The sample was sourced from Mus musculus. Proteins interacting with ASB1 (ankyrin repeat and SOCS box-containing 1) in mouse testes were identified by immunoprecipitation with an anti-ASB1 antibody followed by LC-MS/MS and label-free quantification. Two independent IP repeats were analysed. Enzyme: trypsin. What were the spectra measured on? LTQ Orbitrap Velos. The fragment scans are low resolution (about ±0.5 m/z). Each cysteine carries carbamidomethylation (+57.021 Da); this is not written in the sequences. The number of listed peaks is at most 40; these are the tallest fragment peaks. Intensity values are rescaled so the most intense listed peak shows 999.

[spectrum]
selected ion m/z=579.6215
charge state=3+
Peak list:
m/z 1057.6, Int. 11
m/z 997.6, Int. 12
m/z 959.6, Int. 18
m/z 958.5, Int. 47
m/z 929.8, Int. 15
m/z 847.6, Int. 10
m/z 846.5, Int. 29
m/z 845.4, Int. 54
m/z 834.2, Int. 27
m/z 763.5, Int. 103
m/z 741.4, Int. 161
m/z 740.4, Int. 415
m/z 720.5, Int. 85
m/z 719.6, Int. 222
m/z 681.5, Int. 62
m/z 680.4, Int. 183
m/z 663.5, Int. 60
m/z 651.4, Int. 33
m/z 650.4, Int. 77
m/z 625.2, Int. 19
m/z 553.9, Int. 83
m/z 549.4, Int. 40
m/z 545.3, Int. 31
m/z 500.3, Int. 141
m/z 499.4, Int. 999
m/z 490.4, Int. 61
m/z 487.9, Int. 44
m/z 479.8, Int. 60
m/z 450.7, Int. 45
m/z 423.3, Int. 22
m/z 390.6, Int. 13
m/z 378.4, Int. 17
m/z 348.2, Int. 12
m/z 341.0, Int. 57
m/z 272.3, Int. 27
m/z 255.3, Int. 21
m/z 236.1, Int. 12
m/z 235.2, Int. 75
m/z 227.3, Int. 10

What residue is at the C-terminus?
Residue: arginine (R).

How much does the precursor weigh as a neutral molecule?
M = (m/z − 1.00728) × 3 = 1735.843 Da.

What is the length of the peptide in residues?
14 residues in total.

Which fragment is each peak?
y4 549.4; y5 +T 650.4; y6 +I 763.5; y7^2 +H 450.7; y8 +P 997.6; y8^2 499.4; y12^2 719.6; b6 740.4; b8^2 +PH 487.9; y8-H2O^2 490.4; a2 272.3; y5 isotope 651.4; b6 isotope 741.4

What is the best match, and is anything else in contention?
WLSTHDPHITWSTR (very high)

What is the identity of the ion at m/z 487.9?
m/z 487.9: b8^2, the first 8 residues (WLSTHDPH), charge 2+.

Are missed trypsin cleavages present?
Missed cleavages: none.

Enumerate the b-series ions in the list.
b6 and b8.

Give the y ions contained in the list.
y4, y5, y6, y7, y8 and y12.